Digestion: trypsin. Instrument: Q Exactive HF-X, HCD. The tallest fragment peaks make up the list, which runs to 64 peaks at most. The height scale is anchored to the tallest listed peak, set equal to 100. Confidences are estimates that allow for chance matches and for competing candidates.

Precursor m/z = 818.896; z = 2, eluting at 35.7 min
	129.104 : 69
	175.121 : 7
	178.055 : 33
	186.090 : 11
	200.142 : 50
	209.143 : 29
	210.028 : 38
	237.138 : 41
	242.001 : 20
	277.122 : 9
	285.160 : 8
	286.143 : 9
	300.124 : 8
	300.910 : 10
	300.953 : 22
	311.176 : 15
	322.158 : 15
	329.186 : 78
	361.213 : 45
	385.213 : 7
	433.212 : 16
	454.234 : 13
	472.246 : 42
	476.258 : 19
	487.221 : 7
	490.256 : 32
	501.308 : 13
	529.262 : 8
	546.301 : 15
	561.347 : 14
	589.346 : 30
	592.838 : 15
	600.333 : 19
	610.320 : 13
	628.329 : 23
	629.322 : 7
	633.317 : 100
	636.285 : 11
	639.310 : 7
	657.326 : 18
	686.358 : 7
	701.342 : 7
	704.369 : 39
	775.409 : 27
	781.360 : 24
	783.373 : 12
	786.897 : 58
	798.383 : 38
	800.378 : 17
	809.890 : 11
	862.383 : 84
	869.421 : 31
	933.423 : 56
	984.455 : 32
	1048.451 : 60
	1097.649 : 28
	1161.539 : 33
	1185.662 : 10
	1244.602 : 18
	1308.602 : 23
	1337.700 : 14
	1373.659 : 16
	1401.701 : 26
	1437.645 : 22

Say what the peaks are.
175.12: y1+
200.14: b2+
311.18: b3-H2O+
322.16: y2+
329.19: b3+
476.26: b4+
561.35: a5+
589.35: b5+
636.29: y5+
686.36: b6-H2O+
704.37: b6+
775.41: b7+
783.37: y13++
786.90: parent-CH4SO++
798.38: y7-CH4SO+
809.89: parent-H2O++
862.38: y7+
869.42: y8-CH4SO+
933.42: y8+
984.46: y9-CH4SO+
1048.45: y9+
1161.54: y10+
1244.60: y11-CH4SO+
1308.60: y11+
1373.66: y12-CH4SO+
1437.65: y12+

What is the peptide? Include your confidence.
AKEFLDAPENAEM(ox)R
Posterior probability: 0.99

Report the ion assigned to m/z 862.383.
Peak m/z 862.383 -> y7+: the last 7 residues (PENAEMR), charge 1+.